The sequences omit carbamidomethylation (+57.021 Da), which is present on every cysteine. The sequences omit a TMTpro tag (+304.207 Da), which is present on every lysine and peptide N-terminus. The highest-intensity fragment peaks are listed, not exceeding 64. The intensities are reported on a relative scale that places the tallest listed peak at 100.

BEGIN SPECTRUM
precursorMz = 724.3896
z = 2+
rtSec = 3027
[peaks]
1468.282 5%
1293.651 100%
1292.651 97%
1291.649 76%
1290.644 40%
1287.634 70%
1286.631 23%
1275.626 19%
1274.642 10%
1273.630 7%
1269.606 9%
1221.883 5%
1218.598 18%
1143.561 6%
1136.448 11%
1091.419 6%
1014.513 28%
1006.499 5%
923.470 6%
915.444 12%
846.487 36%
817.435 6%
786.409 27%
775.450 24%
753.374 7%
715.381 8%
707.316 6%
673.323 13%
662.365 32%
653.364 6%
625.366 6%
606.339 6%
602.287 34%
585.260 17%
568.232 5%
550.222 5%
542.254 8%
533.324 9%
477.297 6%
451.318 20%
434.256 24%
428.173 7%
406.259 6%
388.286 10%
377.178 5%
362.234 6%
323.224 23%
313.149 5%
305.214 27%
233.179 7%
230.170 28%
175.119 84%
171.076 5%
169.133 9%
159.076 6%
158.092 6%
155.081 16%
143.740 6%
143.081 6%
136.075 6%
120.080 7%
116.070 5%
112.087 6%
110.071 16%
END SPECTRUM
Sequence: EVELAPGASDR
Confidence: high, 99%
Chemical formula: C55[13C]7H103N15[15N]2O22
Backbone bonds with an ion: 7 of 10
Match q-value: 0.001
Neutral mass: 1446.765 Da
Order not fixed by the main ion series: P6-A8, S9-D10
Explained peaks: 112.087 immonium R-NH3, 158.092 y1-NH3, 175.119 y1, 305.214 intact tag, 313.149 PGAS internal, 377.178 y3, 406.259 a1, 428.173 PGASD internal, 434.256 b1, 533.324 b2, 585.260 y6-NH3, 602.287 y6, 662.365 b3, 673.323 y7, 715.381 precursor-H2O++, 775.450 b4, 786.409 y8, 846.487 b5, 915.444 y9, 1014.513 y10

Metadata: Species of origin: Homo sapiens. The protease used was trypsin. The instrument in this experiment was Orbitrap Exploris 480; ions were fragmented by HCD.